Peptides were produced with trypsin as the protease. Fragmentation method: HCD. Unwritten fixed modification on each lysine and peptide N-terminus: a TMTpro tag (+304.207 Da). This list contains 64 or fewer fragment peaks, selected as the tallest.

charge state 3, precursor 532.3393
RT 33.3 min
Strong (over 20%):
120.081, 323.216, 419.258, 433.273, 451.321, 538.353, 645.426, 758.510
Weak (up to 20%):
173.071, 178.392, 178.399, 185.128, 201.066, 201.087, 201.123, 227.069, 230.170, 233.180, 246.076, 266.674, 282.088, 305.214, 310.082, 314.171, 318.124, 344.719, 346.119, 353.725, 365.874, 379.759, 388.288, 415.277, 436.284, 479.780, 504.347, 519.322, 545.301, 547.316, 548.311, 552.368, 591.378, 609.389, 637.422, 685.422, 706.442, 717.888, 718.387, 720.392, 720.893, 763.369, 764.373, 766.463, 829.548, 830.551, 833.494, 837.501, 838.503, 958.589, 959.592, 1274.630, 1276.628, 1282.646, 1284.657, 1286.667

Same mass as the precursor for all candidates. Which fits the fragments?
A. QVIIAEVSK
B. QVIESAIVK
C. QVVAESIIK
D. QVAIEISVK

Final answer: A, QVIIAEVSK. How many b and y ions does each candidate match? 11 for A, 3 for B, 2 for C and 4 for D.

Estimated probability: 99%
Annotation: 185.128 [int(IA)], 201.087 [int(AE)], 305.214 [intact tag], 314.171 [int(IAE)], 419.258 [y5^2], 433.273 [b1], 451.321 [y1], 504.347 [a2], 538.353 [y2], 637.422 [y3], 645.426 [b3], 758.510 [b4], 766.463 [y4], 829.548 [b5], 830.551 [b5 iso1], 837.501 [y5], 958.589 [b6]